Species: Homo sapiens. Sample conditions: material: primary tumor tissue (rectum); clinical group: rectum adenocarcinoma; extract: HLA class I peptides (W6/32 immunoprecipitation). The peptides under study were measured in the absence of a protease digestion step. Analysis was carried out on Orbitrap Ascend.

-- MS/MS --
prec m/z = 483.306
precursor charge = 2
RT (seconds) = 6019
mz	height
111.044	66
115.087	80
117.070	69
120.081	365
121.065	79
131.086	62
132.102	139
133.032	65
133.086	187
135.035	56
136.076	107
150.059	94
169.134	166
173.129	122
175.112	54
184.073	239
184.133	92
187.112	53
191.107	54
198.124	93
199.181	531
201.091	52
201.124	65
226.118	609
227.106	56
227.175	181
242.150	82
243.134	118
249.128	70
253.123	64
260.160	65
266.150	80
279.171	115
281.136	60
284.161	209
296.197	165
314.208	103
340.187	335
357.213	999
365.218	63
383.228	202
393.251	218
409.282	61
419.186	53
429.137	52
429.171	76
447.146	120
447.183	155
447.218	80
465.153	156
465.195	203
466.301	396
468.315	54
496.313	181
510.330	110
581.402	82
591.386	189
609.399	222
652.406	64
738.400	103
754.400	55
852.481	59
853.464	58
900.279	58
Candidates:
#1 LLSPVVPQI (0.99)
PTMs: none
Molecular formula: C46H80N10O12
Calculated mass: 964.5957 Da
Share of listed intensity explained: 44%
Bonds covered: 6 of 8
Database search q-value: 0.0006
Protein's organism: Homo sapiens
Precursor neutral mass: 964.597 Da
Residues whose order the peaks leave open: P4-V5
Matched peaks:
m/z 357.213: y(3)
m/z 199.181: a(2)
m/z 340.187: y(3)-NH3
m/z 609.399: b(6)
m/z 393.251: b(4)-H2O
m/z 284.161: SPV internal
m/z 383.228: SPVV internal
m/z 591.386: b(6)-H2O
m/z 227.175: b(2)
m/z 296.197: b(3)-H2O
m/z 132.102: y(1)
m/z 243.134: y(2)-NH3
m/z 510.330: b(5)
m/z 314.208: b(3)
m/z 581.402: a(6)
m/z 242.150: y(2)-H2O
m/z 266.150: SPV-H2O internal
m/z 260.160: y(2)
m/z 652.406: y(6)